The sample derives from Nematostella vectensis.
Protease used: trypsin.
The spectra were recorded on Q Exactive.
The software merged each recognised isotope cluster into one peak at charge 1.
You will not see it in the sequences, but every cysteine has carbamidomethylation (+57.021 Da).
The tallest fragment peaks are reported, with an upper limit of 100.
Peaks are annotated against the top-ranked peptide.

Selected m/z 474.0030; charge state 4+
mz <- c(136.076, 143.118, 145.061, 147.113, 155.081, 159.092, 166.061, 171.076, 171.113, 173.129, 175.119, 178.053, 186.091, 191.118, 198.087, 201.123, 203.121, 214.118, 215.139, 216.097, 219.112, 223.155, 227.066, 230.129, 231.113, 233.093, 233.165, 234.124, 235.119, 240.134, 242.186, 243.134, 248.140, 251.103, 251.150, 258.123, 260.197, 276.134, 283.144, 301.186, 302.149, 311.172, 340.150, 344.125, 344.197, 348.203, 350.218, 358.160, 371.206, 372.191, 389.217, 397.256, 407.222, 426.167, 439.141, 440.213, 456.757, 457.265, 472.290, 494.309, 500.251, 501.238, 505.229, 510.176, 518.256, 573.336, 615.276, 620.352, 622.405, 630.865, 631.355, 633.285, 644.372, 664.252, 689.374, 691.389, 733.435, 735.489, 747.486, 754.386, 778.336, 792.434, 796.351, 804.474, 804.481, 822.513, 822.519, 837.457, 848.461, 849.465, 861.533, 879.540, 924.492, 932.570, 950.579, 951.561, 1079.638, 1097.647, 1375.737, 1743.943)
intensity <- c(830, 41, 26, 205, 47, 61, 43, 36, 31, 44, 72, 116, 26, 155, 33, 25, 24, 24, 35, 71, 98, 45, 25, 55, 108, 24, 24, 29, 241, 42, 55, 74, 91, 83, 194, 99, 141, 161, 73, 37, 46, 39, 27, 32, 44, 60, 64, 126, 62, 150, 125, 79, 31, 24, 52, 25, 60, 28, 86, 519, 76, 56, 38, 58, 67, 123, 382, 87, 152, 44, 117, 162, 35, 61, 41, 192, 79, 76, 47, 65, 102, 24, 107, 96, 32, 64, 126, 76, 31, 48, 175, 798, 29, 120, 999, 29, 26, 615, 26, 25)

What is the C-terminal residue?
It is lysine (K).

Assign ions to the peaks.
y1 +K = 147.113, y2 +I = 260.197, y3 +H = 397.256, y4 +P = 494.309, y5 +K = 622.405, y6 +L = 735.489, y7 +S = 822.519, y8 +G = 879.540, y9 +A = 950.579, y10 +F = 1097.647, y11²⁺ +Y = 630.865, y12 +D = 1375.737, b2 +QF = 276.134, b3 +L = 389.217, b4 +E = 518.256, b5 +D = 633.285, b6 +Y = 796.351, y2-H2O = 242.186, y8-H2O = 861.533, y9-H2O = 932.570, y10-H2O = 1079.638, b2-H2O = 258.123, b3-H2O = 371.206, b3-NH3 = 372.191, b4-H2O = 500.251, b4-NH3 = 501.238, b5-H2O = 615.276, b6-H2O = 778.336, a2 = 248.140, int GS = 145.061, int SL-CO = 173.129, int FA-CO = 191.118, int AGS-H2O = 198.087, int SL = 201.123, int LE-CO = 215.139, int AGS = 216.097, int FA = 219.112, int HI-CO = 223.155, int PH = 235.119, int LE = 243.134, int HI = 251.150, int LED-H2O = 340.150, int PHI = 348.203, int LED = 358.160, int DYF = 426.167, int FLED = 505.229, Y immonium = 136.076

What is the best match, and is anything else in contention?
QFLEDYFAGSLKPHIK
Reliability: near certain, 99%